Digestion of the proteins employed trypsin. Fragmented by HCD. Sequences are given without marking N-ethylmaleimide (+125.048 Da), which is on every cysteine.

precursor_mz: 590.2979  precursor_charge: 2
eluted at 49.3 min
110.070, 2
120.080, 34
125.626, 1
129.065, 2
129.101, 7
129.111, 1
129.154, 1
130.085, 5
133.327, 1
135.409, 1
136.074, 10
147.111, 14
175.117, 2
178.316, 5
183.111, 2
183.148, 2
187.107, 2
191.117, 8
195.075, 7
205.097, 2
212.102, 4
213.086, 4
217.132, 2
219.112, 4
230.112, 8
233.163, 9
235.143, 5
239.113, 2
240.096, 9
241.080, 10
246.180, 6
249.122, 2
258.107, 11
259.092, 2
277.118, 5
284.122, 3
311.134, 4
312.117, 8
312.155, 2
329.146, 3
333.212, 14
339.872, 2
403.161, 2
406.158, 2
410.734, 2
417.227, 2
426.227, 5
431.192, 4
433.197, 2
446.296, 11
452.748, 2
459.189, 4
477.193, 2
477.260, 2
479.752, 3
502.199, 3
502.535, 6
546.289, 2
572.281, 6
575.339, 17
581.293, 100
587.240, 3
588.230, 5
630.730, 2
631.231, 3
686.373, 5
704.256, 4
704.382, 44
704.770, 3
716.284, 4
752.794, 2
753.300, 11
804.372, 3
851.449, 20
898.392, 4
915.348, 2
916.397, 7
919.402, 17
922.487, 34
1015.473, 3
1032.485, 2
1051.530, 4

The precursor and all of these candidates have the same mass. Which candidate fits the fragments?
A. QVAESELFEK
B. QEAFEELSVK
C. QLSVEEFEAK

QEAFEELSVK, labeled B. Matched b and y ions: 2 for A, 12 for B and 3 for C.

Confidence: secure
Labelled peaks: y1 = 147.111, y2 = 246.180, y3 = 333.212, y4 = 446.296, y5 = 575.339, y6 = 704.382, y7 = 851.449, y7++ = 426.227, y8 = 922.487, y9 = 1051.530, b2 = 258.107, b3 = 329.146, y1-H2O = 129.101, y1-NH3 = 130.085, y6-H2O = 686.373, y7-H2O++ = 417.227, y8-H2O++ = 452.748, b2-H2O = 240.096, b2-NH3 = 241.080, b3-H2O = 311.134, b3-NH3 = 312.117, b4-NH3 = 459.189, b5-H2O = 587.240, b5-NH3 = 588.230, b6-H2O = 716.284, b8-H2O = 916.397, b9-H2O = 1015.473, a2 = 230.112, parent-H2O++ = 581.293, int(SV) = 187.107, int(AF-CO) = 191.117, int(AF) = 219.112, int(FE-CO) = 249.122, int(EE) = 259.092, int(FE) = 277.118, int(FEE) = 406.158, imm. F = 120.080